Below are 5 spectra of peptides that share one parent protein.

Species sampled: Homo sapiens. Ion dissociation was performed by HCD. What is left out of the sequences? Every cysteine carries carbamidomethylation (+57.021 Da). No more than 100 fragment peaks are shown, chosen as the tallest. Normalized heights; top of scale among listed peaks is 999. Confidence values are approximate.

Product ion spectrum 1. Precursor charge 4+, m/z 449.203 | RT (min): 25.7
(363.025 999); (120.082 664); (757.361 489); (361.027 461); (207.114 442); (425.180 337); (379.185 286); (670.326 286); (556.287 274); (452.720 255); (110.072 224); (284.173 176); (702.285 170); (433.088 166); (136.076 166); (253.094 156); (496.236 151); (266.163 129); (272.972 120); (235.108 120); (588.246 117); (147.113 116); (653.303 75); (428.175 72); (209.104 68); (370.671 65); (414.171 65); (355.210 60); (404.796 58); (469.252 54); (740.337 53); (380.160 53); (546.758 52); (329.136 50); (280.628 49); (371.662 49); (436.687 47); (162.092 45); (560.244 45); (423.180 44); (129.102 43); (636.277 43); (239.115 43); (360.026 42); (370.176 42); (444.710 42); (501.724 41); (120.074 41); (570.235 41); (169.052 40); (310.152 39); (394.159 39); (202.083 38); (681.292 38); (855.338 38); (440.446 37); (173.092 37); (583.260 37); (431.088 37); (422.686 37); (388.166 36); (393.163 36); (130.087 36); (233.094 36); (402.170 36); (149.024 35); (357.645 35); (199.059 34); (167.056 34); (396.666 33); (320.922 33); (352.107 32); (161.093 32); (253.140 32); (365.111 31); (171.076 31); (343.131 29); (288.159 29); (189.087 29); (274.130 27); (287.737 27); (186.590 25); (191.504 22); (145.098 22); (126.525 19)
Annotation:
mz,ion
147.11,y1
284.17,y2
355.21,y3
469.25,y4
556.29,y5
670.33,y6
757.36,y7
379.19,y7^2
452.72,y8^2
496.24,y9^2
546.76,y10^2
173.09,b2
310.15,b3
425.18,b4
588.25,b5
702.29,b6
402.17,b7^2
129.10,y1-H2O
130.09,y1-NH3
266.16,y2-H2O
653.30,y6-NH3
740.34,y7-NH3
370.18,y7-H2O^2
370.67,y7-NH3^2
570.24,b5-H2O
343.13,b6-NH3^2
393.16,b7-H2O^2
436.69,b8-H2O^2
145.10,a2
560.24,a5
161.09,TS-CO internal
171.08,TS-H2O internal
189.09,TS internal
202.08,SN internal
207.11,SF-CO internal
209.10,AH internal
235.11,SF internal
239.12,TH internal
253.09,HD internal
110.07,H immonium
120.08,F immonium
136.08,Y immonium
Putative IDs:
1) ATHDYNTSFSNSNAHK - secure

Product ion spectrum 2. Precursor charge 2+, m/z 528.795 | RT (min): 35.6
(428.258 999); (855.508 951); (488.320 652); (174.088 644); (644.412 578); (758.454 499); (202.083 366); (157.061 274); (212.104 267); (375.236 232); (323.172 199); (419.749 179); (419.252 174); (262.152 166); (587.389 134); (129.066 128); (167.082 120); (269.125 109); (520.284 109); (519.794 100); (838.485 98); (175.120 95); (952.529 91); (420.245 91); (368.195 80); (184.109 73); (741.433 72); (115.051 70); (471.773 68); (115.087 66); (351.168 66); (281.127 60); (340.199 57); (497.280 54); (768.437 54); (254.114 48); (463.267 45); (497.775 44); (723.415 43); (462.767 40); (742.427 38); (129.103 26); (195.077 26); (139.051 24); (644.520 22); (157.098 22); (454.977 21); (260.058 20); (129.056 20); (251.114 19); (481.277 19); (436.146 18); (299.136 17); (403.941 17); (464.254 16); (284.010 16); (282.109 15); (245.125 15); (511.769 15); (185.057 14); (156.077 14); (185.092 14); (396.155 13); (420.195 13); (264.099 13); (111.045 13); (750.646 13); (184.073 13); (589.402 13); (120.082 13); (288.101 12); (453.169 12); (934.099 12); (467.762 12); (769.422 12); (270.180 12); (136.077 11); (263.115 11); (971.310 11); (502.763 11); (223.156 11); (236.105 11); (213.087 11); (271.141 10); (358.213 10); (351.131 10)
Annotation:
mz,ion
175.12,y1
262.15,y2
375.24,y3
488.32,y4
587.39,y5
644.41,y6
758.45,y7
855.51,y8
428.26,y8^2
471.77,y9^2
202.08,b2
299.14,b3
245.13,y2-NH3
358.21,y3-NH3
741.43,y7-NH3
838.49,y8-NH3
419.25,y8-H2O^2
419.75,y8-NH3^2
462.77,y9-H2O^2
184.07,b2-H2O
185.06,b2-NH3
281.13,b3-H2O
282.11,b3-NH3
396.16,b4-NH3
174.09,a2
271.14,a3
519.79,p-H2O^2
520.28,p-NH3^2
129.10,GV-CO internal
157.10,GV internal
167.08,SP-H2O internal
184.11,PN-CO internal
185.09,SP internal
212.10,PN internal
269.13,PNG internal
270.18,GVL internal
368.20,PNGV internal
481.28,PNGVL internal
463.27,y9-H2O^2+i
Putative IDs:
1) NSPNGVLLSR - secure

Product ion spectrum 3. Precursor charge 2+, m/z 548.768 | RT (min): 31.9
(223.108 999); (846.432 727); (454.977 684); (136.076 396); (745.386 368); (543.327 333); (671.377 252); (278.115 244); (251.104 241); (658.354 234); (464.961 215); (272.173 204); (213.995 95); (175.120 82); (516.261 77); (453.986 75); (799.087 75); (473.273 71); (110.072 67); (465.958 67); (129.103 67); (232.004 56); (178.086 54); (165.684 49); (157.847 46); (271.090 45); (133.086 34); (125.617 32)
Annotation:
mz,ion
175.12,y1
272.17,y2
543.33,y5
658.35,y6
745.39,y7
846.43,y8
251.10,b2
223.11,a2
136.08,Y immonium
Putative IDs:
1) SYTSN(+0.98)GTLPR - secure

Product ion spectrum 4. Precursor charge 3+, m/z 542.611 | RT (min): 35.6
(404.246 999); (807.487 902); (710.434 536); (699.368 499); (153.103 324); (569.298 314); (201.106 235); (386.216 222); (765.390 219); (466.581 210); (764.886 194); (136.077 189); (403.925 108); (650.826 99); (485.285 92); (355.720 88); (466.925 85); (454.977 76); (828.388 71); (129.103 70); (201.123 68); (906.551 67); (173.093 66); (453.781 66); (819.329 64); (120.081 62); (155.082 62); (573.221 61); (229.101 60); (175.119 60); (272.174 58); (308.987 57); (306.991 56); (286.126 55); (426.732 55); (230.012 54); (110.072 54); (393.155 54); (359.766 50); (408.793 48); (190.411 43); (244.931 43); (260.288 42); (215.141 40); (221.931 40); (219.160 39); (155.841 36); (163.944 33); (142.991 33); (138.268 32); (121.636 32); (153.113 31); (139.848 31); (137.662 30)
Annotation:
mz,ion
175.12,y1
386.22,y3
485.29,y4
710.43,y6
355.72,y6^2
807.49,y7
404.25,y7^2
906.55,y8
453.78,y8^2
699.37,y13^2
466.58,y13^3
764.89,y14^2
229.10,b2
286.13,b3
573.22,b6-H2O
201.11,a2
765.39,y14^2+i
Putative IDs:
1) PMGSMSEVPPKVPNR - secure

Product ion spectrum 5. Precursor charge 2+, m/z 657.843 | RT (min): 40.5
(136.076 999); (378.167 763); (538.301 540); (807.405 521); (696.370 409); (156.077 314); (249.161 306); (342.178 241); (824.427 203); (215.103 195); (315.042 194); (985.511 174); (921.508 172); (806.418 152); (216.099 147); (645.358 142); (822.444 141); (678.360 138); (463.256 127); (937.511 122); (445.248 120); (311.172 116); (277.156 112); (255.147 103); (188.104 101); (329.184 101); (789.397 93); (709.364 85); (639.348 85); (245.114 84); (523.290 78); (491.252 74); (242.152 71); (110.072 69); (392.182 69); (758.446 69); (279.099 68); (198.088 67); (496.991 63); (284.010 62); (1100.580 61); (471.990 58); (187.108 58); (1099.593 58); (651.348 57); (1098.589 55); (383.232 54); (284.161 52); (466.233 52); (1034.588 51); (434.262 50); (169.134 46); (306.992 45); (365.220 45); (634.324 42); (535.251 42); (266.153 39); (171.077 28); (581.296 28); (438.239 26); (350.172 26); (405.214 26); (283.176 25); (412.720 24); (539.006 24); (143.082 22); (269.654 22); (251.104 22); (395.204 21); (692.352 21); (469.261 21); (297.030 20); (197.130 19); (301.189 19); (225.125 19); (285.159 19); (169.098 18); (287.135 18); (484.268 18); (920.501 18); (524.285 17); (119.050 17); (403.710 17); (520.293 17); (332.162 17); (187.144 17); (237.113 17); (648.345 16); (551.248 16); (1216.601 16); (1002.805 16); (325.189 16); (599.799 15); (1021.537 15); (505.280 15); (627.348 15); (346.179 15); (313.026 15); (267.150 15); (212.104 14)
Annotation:
mz,ion
156.08,y1
255.15,y2
342.18,y3
538.30,y5
639.35,y6
696.37,y7
824.43,y8
412.72,y8^2
937.51,y9
469.26,y9^2
1100.58,y10
215.10,b2
378.17,b3
491.25,b4
520.29,y5-H2O
311.17,y6-H2O^2
678.36,y7-H2O
806.42,y8-H2O
807.41,y8-NH3
403.71,y8-H2O^2
599.80,y11-NH3^2
187.11,a2
350.17,a3
463.26,a4
169.13,PV-CO internal
197.13,PV internal
242.15,IQ internal
249.16,YI-CO internal
251.10,DY-CO internal
266.15,PVS-H2O internal
277.16,YI internal
279.10,DY internal
284.16,PVS internal
287.14,QGT internal
383.23,PVSV internal
392.18,DYI internal
405.21,YIQ internal
110.07,H immonium
136.08,Y immonium
Putative IDs:
1) VDYIQGTPVSVH - secure

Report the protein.
Semaphorin-6D (SEMA6D, Q8NFY4).

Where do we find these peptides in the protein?
ATHDYNTSFSNSNAHK (833-848), PMGSMSEVPPKVPNR (911-925), NSPNGVLLSR (982-991), VDYIQGTPVSVH (1009-1020), SYTSNGTLPR (1030-1039).

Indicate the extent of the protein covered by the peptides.
The coverage comes to 63 of 1073 residues, or 6%.